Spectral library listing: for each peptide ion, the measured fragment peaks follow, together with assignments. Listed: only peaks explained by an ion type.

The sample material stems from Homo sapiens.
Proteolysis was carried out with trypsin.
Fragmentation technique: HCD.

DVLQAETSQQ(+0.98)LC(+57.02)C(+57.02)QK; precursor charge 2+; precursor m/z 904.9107
187.107: 36 a2, 200.103: 6 internal QA, 215.102: 48 b2, 216.097: 27 internal SQ, 242.150: 46 internal LQ, 258.144: 5 y2-17,
313.188: 6 internal LQA, 328.187: 35 b3, 329.144: 5 internal QAE, 435.201: 24 y3, 456.245: 17 b4, 527.280: 25 b5,
578.213: 4 y4-17, 595.230: 60 y4, 656.323: 5 b6, 708.316: 28 y5, 732.316: 17 y12-18(2+), 837.358: 24 y6,
948.388: 7 y7-17, 965.415: 28 y7, 1052.454: 45 y8, 1101.508: 5 b10, 1153.502: 64 y9, 1264.536: 13 y10-18,
1282.539: 73 y10, 1335.574: 18 y11-18, 1336.550: 6 y11-17, 1353.578: 100 y11, 1464.612: 15 y12-17, 1481.639: 19 y12
Estimated confidence: 98%